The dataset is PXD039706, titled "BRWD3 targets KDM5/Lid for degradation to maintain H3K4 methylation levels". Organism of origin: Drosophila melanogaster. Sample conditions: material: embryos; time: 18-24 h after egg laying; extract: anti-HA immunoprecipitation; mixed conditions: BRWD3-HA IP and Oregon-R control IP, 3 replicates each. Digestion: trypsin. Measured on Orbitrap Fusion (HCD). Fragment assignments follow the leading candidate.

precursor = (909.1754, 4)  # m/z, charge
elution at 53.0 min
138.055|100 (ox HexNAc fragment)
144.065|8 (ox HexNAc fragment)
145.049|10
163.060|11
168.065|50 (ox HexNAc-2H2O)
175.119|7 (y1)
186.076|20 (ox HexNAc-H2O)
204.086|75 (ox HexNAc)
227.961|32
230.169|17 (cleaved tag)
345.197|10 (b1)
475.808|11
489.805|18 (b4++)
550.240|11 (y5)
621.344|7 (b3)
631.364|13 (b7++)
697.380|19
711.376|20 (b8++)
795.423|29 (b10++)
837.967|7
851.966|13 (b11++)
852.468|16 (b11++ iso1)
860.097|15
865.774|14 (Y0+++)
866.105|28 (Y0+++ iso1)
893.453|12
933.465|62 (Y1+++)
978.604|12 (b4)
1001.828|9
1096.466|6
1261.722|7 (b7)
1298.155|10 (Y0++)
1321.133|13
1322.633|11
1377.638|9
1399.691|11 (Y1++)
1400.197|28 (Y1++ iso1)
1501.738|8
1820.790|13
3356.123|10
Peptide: (tmt)-DIYK(tmt)PGEC(cam)PALSAN(HexNAc2Hex3Fuc1)ASGC(cam)AR
Estimated probability: 0.90
Theoretical neutral mass: 3632.6738 Da
Error: -0.4 ppm
Bonds covered: 9 of 19
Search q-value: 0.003